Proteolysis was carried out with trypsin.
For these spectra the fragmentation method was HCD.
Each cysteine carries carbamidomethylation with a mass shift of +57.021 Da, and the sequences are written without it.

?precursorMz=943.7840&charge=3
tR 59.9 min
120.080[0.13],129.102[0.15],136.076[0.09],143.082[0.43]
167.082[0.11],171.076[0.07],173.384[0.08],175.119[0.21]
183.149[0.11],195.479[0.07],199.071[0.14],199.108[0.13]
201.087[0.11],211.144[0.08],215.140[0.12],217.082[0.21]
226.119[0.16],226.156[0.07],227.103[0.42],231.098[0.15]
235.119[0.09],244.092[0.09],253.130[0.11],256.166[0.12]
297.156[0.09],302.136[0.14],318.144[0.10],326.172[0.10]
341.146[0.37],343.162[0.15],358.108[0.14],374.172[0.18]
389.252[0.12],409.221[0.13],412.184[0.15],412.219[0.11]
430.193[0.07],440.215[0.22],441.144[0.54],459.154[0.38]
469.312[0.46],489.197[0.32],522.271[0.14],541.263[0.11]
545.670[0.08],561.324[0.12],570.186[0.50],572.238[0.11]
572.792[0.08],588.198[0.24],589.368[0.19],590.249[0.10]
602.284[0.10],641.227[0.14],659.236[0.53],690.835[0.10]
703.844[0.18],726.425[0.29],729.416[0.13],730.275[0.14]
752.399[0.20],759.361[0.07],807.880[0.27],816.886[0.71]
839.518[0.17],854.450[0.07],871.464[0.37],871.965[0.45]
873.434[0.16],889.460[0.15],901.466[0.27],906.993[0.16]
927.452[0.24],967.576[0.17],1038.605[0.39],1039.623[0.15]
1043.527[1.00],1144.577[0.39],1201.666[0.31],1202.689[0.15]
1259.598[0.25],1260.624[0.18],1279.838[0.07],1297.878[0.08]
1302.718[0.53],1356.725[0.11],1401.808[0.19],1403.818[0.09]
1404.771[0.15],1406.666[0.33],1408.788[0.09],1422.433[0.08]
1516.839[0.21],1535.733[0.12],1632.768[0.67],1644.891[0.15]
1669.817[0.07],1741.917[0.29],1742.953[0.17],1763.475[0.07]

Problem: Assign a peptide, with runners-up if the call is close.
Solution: [Gln->pyro-Glu]-QMDTEAAASEAPQDVTYAQLHSLTLR
Match confidence: 0.99

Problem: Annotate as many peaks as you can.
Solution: 175.12 y_1, 389.25 y_3, 589.37 y_5, 726.43 y_6, 839.52 y_7, 967.58 y_8, 1038.61 y_9, 1201.67 y_10, 1302.72 y_11, 1401.81 y_12, 1516.84 y_13, 1644.89 y_14, 1741.92 y_15, 871.46 y_15++, 906.99 y_16++, 358.11 b_3, 459.15 b_4, 588.20 b_5, 659.24 b_6, 730.28 b_7, 441.14 b_4-H2O, 570.19 b_5-H2O, 641.23 b_6-H2O, 297.16 APQ internal, 302.14 TEA internal, 341.15 PQD internal, 343.16 QDV internal, 412.18 APQD internal, 440.22 PQDV internal, 541.26 PQDVT internal, 136.08 immonium Y, 871.97 y_15++ isotope